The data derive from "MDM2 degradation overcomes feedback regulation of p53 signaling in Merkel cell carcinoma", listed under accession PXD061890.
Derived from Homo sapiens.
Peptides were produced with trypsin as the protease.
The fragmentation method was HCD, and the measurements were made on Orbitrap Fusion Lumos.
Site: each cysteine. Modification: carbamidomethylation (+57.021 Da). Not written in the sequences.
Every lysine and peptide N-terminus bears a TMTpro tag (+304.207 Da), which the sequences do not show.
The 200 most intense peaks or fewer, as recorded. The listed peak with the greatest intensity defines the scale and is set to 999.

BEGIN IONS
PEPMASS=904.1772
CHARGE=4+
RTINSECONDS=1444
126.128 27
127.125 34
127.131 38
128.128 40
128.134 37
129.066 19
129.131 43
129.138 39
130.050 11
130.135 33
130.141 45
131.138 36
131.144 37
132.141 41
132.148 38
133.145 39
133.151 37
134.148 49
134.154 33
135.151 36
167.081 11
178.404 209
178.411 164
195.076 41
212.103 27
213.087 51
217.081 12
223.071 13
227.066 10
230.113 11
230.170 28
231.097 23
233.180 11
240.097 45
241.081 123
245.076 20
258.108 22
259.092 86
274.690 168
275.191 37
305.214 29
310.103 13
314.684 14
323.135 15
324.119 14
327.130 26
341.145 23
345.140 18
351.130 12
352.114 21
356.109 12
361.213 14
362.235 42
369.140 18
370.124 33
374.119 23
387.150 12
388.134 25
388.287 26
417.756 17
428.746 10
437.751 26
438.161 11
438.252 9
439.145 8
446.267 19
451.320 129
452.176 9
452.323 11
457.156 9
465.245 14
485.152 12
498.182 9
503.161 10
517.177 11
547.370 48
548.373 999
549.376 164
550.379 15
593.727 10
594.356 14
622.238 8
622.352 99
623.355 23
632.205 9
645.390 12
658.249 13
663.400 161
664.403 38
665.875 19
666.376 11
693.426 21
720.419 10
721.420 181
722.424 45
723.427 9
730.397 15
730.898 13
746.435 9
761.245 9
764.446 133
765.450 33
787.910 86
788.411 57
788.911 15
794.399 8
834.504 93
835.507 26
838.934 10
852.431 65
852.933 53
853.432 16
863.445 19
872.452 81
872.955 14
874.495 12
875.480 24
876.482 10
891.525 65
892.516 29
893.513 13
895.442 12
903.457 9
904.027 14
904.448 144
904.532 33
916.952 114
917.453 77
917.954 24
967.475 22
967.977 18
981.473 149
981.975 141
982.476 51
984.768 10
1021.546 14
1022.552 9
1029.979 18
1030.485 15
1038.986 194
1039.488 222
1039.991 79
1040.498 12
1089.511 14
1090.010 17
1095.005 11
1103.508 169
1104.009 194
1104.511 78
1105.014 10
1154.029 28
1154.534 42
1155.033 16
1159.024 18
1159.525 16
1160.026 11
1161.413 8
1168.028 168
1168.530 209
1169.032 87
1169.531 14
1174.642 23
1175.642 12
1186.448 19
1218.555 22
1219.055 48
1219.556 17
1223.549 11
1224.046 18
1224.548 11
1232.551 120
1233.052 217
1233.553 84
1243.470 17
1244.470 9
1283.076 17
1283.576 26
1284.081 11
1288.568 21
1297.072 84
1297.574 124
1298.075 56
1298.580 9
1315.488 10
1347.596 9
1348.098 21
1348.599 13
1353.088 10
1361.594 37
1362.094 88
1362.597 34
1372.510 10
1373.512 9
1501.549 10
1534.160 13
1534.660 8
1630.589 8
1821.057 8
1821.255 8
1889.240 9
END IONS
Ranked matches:
1. GPYVLGPADREDEEEDEEEEEQTDPK, probability 0.99
Elemental formula: C140[13C]14H235N33[15N]4O62; Share of listed intensity explained: 81%; Bond coverage: 22 of 25; From protein: 1-phosphatidylinositol 4,5-bisphosphate phosphodiesterase beta-3 (PLCB3, Q01970); Organism: Homo sapiens; Precursor neutral mass: 3612.680 Da
Fragment ions: 451.320 y1, 548.373 y2, 274.690 y2 2+, 663.400 y3, 764.446 y4, 1021.546 y6, 1362.094 y20 2+, 362.235 b1, 622.352 b3, 721.420 b4, 834.504 b5, 891.525 b6, 1174.642 b9, 665.875 b10 2+, 730.397 b11 2+, 787.910 b12 2+, 852.431 b13 2+, 916.952 b14 2+, 981.473 b15 2+, 1038.986 b16 2+, 1103.508 b17 2+, 1168.028 b18 2+, 1232.551 b19 2+, 1297.072 b20 2+, 1361.594 b21 2+, 645.390 y3-H2O, 746.435 y4-H2O, 874.495 y5-H2O, 875.480 y5-NH3, 437.751 y5-H2O 2+, 1029.979 b16-H2O 2+, 1095.005 b17-NH3 2+, 1159.024 b18-H2O 2+, 1223.549 b19-H2O 2+, 1224.046 b19-NH3 2+, 1288.568 b20-NH3 2+, 1353.088 b21-NH3 2+, 594.356 a3, 693.426 a4, 212.103 QT-H2O internal, 213.087 DP internal, 217.081 TD internal, 227.066 ED-H2O internal, 230.113 QT internal, 231.097 EE-CO internal, 240.097 EQ-H2O internal, 241.081 EE-H2O internal, 245.076 ED internal, 258.108 EQ internal, 259.092 EE internal, 327.130 QTD-H2O internal, 341.145 GPAD internal, 345.140 QTD internal, 356.109 EDE-H2O internal, 369.140 EEQ-H2O internal, 370.124 EEE-H2O internal, 374.119 EDE internal, 387.150 EEQ internal, 388.134 EEE internal, 503.161 EDEE internal, 517.177 EEEE internal, 305.214 cleaved tag, 126.128 tag reporter, 127.125 tag reporter, 127.131 tag reporter, 128.128 tag reporter, 128.134 tag reporter, 129.131 tag reporter, 129.138 tag reporter, 130.135 tag reporter, 130.141 tag reporter, 131.138 tag reporter, 131.144 tag reporter, 132.141 tag reporter, 132.148 tag reporter, 133.145 tag reporter, 133.151 tag reporter, 134.148 tag reporter, 134.154 tag reporter, 135.151 tag reporter, 275.191 y2 2+ 13C, 438.252 y5-H2O 2+ 13C, 452.323 y1 13C, 549.376 y2 13C, 550.379 y2 13C2, 623.355 b3 13C, 664.403 y3 13C, 666.376 b10 2+ 13C, 722.424 b4 13C, 723.427 b4 13C2, 730.898 b11 2+ 13C, 765.450 y4 13C, 788.411 b12 2+ 13C, 788.911 b12 2+ 13C2, 835.507 b5 13C, 852.933 b13 2+ 13C, 853.432 b13 2+ 13C2, 876.482 y5-NH3 13C, 917.453 b14 2+ 13C, 917.954 b14 2+ 13C2, 981.975 b15 2+ 13C, 982.476 b15 2+ 13C2, 1022.552 y6 13C, 1030.485 b16-H2O 2+ 13C, 1039.488 b16 2+ 13C, 1039.991 b16 2+ 13C2, 1040.498 b16 2+ 13C3, 1104.009 b17 2+ 13C, 1104.511 b17 2+ 13C2, 1105.014 b17 2+ 13C3, 1159.525 b18-H2O 2+ 13C, 1160.026 b18-H2O 2+ 13C2, 1168.530 b18 2+ 13C, 1169.032 b18 2+ 13C2, 1169.531 b18 2+ 13C3, 1175.642 b9 13C, 1224.548 b19-NH3 2+ 13C, 1233.052 b19 2+ 13C, 1233.553 b19 2+ 13C2, 1297.574 b20 2+ 13C, 1298.075 b20 2+ 13C2, 1298.580 b20 2+ 13C3, 1362.597 y20 2+ 13C